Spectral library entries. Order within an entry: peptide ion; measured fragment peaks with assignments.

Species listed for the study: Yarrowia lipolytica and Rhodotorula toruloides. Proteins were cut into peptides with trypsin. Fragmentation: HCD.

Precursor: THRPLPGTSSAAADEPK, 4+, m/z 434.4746
110.0709: 11% imm. H
117.0476: 14%
118.1803: 11%
129.1017: 13% y1-18
131.0916: 13%
147.1121: 17% y1
178.3209: 87%
186.9854: 17%
244.1639: 87% y2
269.1189: 20%
280.5233: 21%
343.8704: 16%
355.1967: 31% y3-18
380.2145: 23% b7^2+
394.1099: 31%
430.7424: 27% b8^2+
465.2497: 52% b9-18^2+
488.2329: 32% y4
499.7616: 69%
508.7672: 100% b10-18^2+
544.2889: 26% b11-18^2+
559.2739: 63% y5
605.3563: 40% b5
630.3087: 97% y6
659.3914: 23%
759.4329: 23% b7
761.9857: 19%
1015.1816: 23%
How sure: very high, 99%